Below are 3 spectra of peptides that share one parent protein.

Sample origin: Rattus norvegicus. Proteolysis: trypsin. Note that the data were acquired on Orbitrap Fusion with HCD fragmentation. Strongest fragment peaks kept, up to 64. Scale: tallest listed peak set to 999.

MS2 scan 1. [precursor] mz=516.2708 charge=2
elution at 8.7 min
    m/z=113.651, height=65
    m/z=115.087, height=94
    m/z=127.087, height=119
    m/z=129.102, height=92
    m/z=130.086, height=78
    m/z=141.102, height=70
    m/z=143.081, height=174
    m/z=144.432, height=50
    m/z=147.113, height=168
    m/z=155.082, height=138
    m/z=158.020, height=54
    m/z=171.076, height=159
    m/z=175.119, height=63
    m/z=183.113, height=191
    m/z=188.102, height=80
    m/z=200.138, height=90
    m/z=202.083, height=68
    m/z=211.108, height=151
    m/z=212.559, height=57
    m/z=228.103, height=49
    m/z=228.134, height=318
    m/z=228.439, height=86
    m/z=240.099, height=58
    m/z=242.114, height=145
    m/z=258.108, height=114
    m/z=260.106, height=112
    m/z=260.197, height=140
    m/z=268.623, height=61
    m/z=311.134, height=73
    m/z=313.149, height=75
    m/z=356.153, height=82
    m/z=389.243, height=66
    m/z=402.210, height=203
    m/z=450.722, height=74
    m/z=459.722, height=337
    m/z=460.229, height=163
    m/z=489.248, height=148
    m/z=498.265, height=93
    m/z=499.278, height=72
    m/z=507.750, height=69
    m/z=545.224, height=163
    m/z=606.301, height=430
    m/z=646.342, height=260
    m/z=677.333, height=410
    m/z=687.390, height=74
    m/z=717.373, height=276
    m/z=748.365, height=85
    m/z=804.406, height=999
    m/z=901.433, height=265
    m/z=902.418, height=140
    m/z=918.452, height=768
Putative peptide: INSAEQEIK
Assignment confidence: high, 99%
Other candidates: none in contention
Peak labels:
    m/z=113.651, height=65, ion=?
    m/z=115.087, height=94, ion=?
    m/z=127.087, height=119, ion=?
    m/z=129.102, height=92, ion=y1-H2O
    m/z=130.086, height=78, ion=y1-NH3
    m/z=141.102, height=70, ion=?
    m/z=143.081, height=174, ion=?
    m/z=144.432, height=50, ion=?
    m/z=147.113, height=168, ion=y1
    m/z=155.082, height=138, ion=?
    m/z=158.020, height=54, ion=?
    m/z=171.076, height=159, ion=?
    m/z=175.119, height=63, ion=?
    m/z=183.113, height=191, ion=?
    m/z=188.102, height=80, ion=?
    m/z=200.138, height=90, ion=a2
    m/z=202.083, height=68, ion=internal-NS
    m/z=211.108, height=151, ion=b2-NH3
    m/z=212.559, height=57, ion=?
    m/z=228.103, height=49, ion=?
    m/z=228.134, height=318, ion=b2
    m/z=228.439, height=86, ion=?
    m/z=240.099, height=58, ion=internal-EQ-H2O
    m/z=242.114, height=145, ion=?
    m/z=258.108, height=114, ion=internal-EQ
    m/z=260.106, height=112, ion=?
    m/z=260.197, height=140, ion=y2
    m/z=268.623, height=61, ion=?
    m/z=311.134, height=73, ion=?
    m/z=313.149, height=75, ion=?
    m/z=356.153, height=82, ion=?
    m/z=389.243, height=66, ion=y3
    m/z=402.210, height=203, ion=?
    m/z=450.722, height=74, ion=y8-H2O++
    m/z=459.722, height=337, ion=y8++
    m/z=460.229, height=163, ion=?
    m/z=489.248, height=148, ion=?
    m/z=498.265, height=93, ion=?
    m/z=499.278, height=72, ion=y4-H2O
    m/z=507.750, height=69, ion=parent-NH3++
    m/z=545.224, height=163, ion=?
    m/z=606.301, height=430, ion=?
    m/z=646.342, height=260, ion=y5
    m/z=677.333, height=410, ion=?
    m/z=687.390, height=74, ion=?
    m/z=717.373, height=276, ion=y6
    m/z=748.365, height=85, ion=?
    m/z=804.406, height=999, ion=y7
    m/z=901.433, height=265, ion=y8-NH3
    m/z=902.418, height=140, ion=?
    m/z=918.452, height=768, ion=y8

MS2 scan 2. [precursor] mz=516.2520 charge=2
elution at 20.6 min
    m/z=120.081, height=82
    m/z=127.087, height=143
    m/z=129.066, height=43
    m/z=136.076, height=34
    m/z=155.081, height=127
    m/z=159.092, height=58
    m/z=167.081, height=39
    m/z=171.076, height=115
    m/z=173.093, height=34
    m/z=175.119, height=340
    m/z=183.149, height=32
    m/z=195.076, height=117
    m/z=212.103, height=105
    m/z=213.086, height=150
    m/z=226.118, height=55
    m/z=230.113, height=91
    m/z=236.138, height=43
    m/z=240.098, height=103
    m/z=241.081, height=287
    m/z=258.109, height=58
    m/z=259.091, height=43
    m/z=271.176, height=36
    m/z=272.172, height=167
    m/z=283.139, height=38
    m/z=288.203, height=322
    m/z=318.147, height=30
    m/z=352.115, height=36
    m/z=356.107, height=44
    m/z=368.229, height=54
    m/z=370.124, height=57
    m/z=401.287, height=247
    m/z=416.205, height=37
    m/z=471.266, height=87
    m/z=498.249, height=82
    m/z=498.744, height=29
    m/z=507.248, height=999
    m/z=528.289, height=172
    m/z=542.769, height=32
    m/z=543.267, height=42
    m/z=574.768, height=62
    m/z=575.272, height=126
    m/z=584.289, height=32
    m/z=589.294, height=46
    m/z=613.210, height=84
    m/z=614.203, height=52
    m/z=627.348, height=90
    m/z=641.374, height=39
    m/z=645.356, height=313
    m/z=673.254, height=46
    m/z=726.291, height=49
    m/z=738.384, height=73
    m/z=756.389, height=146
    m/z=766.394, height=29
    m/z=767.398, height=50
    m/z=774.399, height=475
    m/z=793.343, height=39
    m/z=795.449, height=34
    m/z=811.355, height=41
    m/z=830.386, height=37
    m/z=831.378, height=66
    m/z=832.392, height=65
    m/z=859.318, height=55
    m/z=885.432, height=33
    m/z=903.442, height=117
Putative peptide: QEEEDLLR
Assignment confidence: high, 99%
Other candidates: none in contention
Peak labels:
    m/z=120.081, height=82, ion=?
    m/z=127.087, height=143, ion=?
    m/z=129.066, height=43, ion=?
    m/z=136.076, height=34, ion=?
    m/z=155.081, height=127, ion=?
    m/z=159.092, height=58, ion=?
    m/z=167.081, height=39, ion=?
    m/z=171.076, height=115, ion=?
    m/z=173.093, height=34, ion=?
    m/z=175.119, height=340, ion=y1
    m/z=183.149, height=32, ion=?
    m/z=195.076, height=117, ion=?
    m/z=212.103, height=105, ion=?
    m/z=213.086, height=150, ion=?
    m/z=226.118, height=55, ion=?
    m/z=230.113, height=91, ion=a2
    m/z=236.138, height=43, ion=?
    m/z=240.098, height=103, ion=b2-H2O
    m/z=241.081, height=287, ion=b2-NH3
    m/z=258.109, height=58, ion=b2
    m/z=259.091, height=43, ion=internal-EE
    m/z=271.176, height=36, ion=y2-NH3
    m/z=272.172, height=167, ion=?
    m/z=283.139, height=38, ion=?
    m/z=288.203, height=322, ion=y2
    m/z=318.147, height=30, ion=?
    m/z=352.115, height=36, ion=?
    m/z=356.107, height=44, ion=?
    m/z=368.229, height=54, ion=?
    m/z=370.124, height=57, ion=b3-NH3
    m/z=401.287, height=247, ion=y3
    m/z=416.205, height=37, ion=?
    m/z=471.266, height=87, ion=?
    m/z=498.249, height=82, ion=?
    m/z=498.744, height=29, ion=?
    m/z=507.248, height=999, ion=parent-H2O++
    m/z=528.289, height=172, ion=?
    m/z=542.769, height=32, ion=?
    m/z=543.267, height=42, ion=?
    m/z=574.768, height=62, ion=?
    m/z=575.272, height=126, ion=?
    m/z=584.289, height=32, ion=?
    m/z=589.294, height=46, ion=?
    m/z=613.210, height=84, ion=b5-H2O
    m/z=614.203, height=52, ion=?
    m/z=627.348, height=90, ion=y5-H2O
    m/z=641.374, height=39, ion=?
    m/z=645.356, height=313, ion=y5
    m/z=673.254, height=46, ion=?
    m/z=726.291, height=49, ion=b6-H2O
    m/z=738.384, height=73, ion=?
    m/z=756.389, height=146, ion=y6-H2O
    m/z=766.394, height=29, ion=?
    m/z=767.398, height=50, ion=?
    m/z=774.399, height=475, ion=y6
    m/z=793.343, height=39, ion=?
    m/z=795.449, height=34, ion=?
    m/z=811.355, height=41, ion=?
    m/z=830.386, height=37, ion=?
    m/z=831.378, height=66, ion=?
    m/z=832.392, height=65, ion=?
    m/z=859.318, height=55, ion=?
    m/z=885.432, height=33, ion=y7-H2O
    m/z=903.442, height=117, ion=y7

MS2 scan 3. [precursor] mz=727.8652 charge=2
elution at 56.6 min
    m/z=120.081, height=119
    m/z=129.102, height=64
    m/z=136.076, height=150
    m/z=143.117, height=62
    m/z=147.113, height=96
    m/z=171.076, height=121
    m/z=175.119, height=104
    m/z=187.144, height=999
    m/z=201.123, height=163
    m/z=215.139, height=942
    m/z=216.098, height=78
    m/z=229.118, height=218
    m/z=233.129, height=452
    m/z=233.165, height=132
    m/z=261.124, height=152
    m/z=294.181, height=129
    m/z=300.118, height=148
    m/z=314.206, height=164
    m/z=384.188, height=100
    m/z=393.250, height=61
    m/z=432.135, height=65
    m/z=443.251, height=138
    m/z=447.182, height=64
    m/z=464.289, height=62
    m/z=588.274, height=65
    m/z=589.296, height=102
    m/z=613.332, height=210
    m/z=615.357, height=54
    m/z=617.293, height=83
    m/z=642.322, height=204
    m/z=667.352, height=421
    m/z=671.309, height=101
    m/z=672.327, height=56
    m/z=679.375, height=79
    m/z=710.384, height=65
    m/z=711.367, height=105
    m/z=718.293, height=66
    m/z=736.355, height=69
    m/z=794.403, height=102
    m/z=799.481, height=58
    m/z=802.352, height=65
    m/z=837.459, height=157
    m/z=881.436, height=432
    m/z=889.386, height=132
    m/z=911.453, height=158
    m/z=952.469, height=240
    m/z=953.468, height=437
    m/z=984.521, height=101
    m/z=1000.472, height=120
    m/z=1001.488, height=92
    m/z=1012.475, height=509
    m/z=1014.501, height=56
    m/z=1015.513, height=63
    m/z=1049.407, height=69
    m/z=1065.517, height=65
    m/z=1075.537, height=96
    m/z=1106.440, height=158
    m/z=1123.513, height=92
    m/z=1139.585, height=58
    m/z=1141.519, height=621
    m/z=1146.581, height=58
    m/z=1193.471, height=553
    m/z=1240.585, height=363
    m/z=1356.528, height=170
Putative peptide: TLVEMSDNTAVFK
Assignment confidence: high, 99%
Other candidates: none in contention
Peak labels:
    m/z=120.081, height=119, ion=F immonium
    m/z=129.102, height=64, ion=y1-H2O
    m/z=136.076, height=150, ion=?
    m/z=143.117, height=62, ion=?
    m/z=147.113, height=96, ion=y1
    m/z=171.076, height=121, ion=?
    m/z=175.119, height=104, ion=?
    m/z=187.144, height=999, ion=a2
    m/z=201.123, height=163, ion=internal-VE-CO
    m/z=215.139, height=942, ion=b2
    m/z=216.098, height=78, ion=internal-NT
    m/z=229.118, height=218, ion=internal-VE
    m/z=233.129, height=452, ion=?
    m/z=233.165, height=132, ion=?
    m/z=261.124, height=152, ion=?
    m/z=294.181, height=129, ion=y2
    m/z=300.118, height=148, ion=?
    m/z=314.206, height=164, ion=b3
    m/z=384.188, height=100, ion=?
    m/z=393.250, height=61, ion=y3
    m/z=432.135, height=65, ion=?
    m/z=443.251, height=138, ion=b4
    m/z=447.182, height=64, ion=?
    m/z=464.289, height=62, ion=y4
    m/z=588.274, height=65, ion=?
    m/z=589.296, height=102, ion=?
    m/z=613.332, height=210, ion=?
    m/z=615.357, height=54, ion=?
    m/z=617.293, height=83, ion=?
    m/z=642.322, height=204, ion=?
    m/z=667.352, height=421, ion=?
    m/z=671.309, height=101, ion=?
    m/z=672.327, height=56, ion=?
    m/z=679.375, height=79, ion=y6
    m/z=710.384, height=65, ion=?
    m/z=711.367, height=105, ion=?
    m/z=718.293, height=66, ion=?
    m/z=736.355, height=69, ion=?
    m/z=794.403, height=102, ion=y7
    m/z=799.481, height=58, ion=?
    m/z=802.352, height=65, ion=?
    m/z=837.459, height=157, ion=?
    m/z=881.436, height=432, ion=y8
    m/z=889.386, height=132, ion=?
    m/z=911.453, height=158, ion=?
    m/z=952.469, height=240, ion=?
    m/z=953.468, height=437, ion=?
    m/z=984.521, height=101, ion=?
    m/z=1000.472, height=120, ion=?
    m/z=1001.488, height=92, ion=?
    m/z=1012.475, height=509, ion=y9
    m/z=1014.501, height=56, ion=?
    m/z=1015.513, height=63, ion=?
    m/z=1049.407, height=69, ion=?
    m/z=1065.517, height=65, ion=?
    m/z=1075.537, height=96, ion=?
    m/z=1106.440, height=158, ion=?
    m/z=1123.513, height=92, ion=y10-H2O
    m/z=1139.585, height=58, ion=?
    m/z=1141.519, height=621, ion=y10
    m/z=1146.581, height=58, ion=?
    m/z=1193.471, height=553, ion=?
    m/z=1240.585, height=363, ion=y11
    m/z=1356.528, height=170, ion=?

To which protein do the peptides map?
Inhibitor of nuclear factor kappa-B kinase-interacting protein (Ikbip, Q5EAJ6).

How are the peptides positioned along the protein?
TLVEMSDNTAVFK (159-171), INSAEQEIK (185-193), QEEEDLLR (216-223).

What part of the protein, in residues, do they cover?
8% of the sequence (30 out of 373 residues).